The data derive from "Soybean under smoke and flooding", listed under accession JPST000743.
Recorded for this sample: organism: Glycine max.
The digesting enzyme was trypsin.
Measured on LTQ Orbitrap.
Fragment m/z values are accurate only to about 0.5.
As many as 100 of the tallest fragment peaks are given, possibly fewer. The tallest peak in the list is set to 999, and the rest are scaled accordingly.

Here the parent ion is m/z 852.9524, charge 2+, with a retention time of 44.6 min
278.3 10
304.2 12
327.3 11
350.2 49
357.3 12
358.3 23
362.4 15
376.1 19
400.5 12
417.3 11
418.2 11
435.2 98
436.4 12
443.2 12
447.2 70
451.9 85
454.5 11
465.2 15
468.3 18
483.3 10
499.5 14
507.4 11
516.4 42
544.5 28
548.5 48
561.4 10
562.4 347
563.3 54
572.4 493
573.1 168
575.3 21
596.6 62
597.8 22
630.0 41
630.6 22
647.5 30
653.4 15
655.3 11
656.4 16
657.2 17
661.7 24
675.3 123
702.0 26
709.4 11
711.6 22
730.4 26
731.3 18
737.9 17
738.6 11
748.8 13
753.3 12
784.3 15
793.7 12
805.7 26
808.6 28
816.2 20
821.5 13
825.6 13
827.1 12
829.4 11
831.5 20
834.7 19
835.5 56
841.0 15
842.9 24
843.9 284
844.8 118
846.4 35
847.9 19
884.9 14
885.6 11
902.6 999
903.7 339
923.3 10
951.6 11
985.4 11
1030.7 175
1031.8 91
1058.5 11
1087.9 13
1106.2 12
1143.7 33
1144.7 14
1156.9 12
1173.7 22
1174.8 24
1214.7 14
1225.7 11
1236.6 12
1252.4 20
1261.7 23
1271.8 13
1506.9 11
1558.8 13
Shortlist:
#1 [Gln->pyro-Glu]-QTYADIKPGSIIPYR [99%]
Modifications: cyclisation to pyroglutamate on the N-terminus | Molecular formula: C79H121N19O23 | Theoretical neutral mass: 1703.8883 Da | Cleavages seen: 6 of 14 | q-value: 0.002 | Precursor neutral mass: 1703.890 Da | Residues the ladder does not order: Q1-A4, P8-I11, P13-R15
Explained peaks:
- 902.6: y8
- 572.4: y10++
- 562.4: b5
- 903.7: y8 isotope
- 843.9: precursor-H2O++
- 1030.7: y9
- 675.3: b6
- 435.2: y3
- 1031.8: y9 isotope
- 451.9: y8++
- 447.2: b4
- 563.3: b5 isotope
- 548.5: y4
- 630.0: y11++
- 1143.7: y10
- 730.4: y6-H2O
- 358.3: b3-H2O
- 1144.7: y10 isotope